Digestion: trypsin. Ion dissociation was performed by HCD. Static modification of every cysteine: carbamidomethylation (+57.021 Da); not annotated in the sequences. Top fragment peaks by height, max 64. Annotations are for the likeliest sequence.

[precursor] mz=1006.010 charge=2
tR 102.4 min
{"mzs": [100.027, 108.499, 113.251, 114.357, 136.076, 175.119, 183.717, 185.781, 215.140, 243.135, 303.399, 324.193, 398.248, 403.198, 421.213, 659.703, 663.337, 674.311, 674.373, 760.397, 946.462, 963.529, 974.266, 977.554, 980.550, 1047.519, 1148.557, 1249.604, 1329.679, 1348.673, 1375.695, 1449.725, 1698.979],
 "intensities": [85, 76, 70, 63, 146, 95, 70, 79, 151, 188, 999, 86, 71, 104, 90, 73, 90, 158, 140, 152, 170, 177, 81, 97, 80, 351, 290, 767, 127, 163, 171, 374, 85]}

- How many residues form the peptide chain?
  19 amino acid residues.

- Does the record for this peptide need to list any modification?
  No reportable modification.

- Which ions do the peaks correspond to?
  175.119 is y1 +R | 760.397 is y7 | 946.462 is y9 +AD | 1047.519 is y10 +T | 1148.557 is y11 +T | 1249.604 is y12 +T | 1348.673 is y13 +V | 1449.725 is y14 +T | 243.135 is b2 +EL | 663.337 is b6 | 324.193 is b3-H2O | 215.140 is a2 | 421.213 is int VGYT | 136.076 is Imm-Y

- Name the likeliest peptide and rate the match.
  {"ELVGYTVTTTADNAETGLR": 0.99}

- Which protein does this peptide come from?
  AT02348p (UQCR-C2, Q9VV75), residues 111 to 129.

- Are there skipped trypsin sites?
  No site was missed.